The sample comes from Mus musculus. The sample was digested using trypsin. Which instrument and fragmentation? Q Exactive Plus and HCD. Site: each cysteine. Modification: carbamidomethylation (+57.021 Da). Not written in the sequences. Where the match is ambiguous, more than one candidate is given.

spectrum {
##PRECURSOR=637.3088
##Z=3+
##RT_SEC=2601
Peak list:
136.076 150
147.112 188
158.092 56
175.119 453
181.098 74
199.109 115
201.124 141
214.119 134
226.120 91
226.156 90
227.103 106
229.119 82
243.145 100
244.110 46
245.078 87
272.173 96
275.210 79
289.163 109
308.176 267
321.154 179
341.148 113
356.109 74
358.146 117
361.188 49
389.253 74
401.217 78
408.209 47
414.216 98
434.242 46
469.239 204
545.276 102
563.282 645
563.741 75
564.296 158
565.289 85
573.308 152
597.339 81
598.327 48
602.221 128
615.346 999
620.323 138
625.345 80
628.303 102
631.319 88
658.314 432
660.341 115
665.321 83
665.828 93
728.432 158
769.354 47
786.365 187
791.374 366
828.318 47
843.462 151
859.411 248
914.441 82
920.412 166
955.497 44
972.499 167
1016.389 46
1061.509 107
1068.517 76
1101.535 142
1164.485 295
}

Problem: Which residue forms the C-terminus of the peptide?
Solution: Lysine (K).

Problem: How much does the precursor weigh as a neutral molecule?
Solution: Multiplying (m/z − 1.00728) by 3 gives a neutral mass of 1908.905 Da.

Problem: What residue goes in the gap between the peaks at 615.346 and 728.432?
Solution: The residue mass of leucine or isoleucine (L/I) is 113.084, which matches the gap of 113.086.

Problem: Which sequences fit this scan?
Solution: EPKPEPMEEDLPENKK (prob. 90%)

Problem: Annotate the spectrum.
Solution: 147.112 y1 | 199.109 a2 | 201.124 DL-CO internal | 226.156 PK internal | 227.103 b2 | 229.119 DL internal | 243.145 NK internal | 245.078 ED internal | 275.210 y2 | 308.176 y5++ | 341.148 PEN internal | 358.146 EPM internal | 389.253 y3 | 434.242 b4-H2O | 469.239 PENK internal | 563.282 b5-H2O | 597.339 y5-H2O | 598.327 y5-NH3 | 615.346 y5 | 660.341 b6-H2O | 665.321 y11++ | 665.828 y11++ M+1 | 728.432 y6 | 769.354 y13-H2O++ | 791.374 b7-H2O | 843.462 y7 | 920.412 b8-H2O | 972.499 y8 | 1101.535 y9 | 1164.485 b10-H2O

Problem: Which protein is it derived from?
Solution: Stress-induced-phosphoprotein 1 (Stip1, Q60864), residues 208 to 223.

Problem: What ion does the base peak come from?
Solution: mz=615.346; ion=y5; description=the last 5 residues (PENKK), charge 1+

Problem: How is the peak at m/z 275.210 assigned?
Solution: The ion y2 gives the peak at m/z 275.210; it corresponds to the last 2 residues (KK), charge 1+.

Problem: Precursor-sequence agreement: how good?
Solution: Computed m/z 637.3119, giving -4.9 ppm error.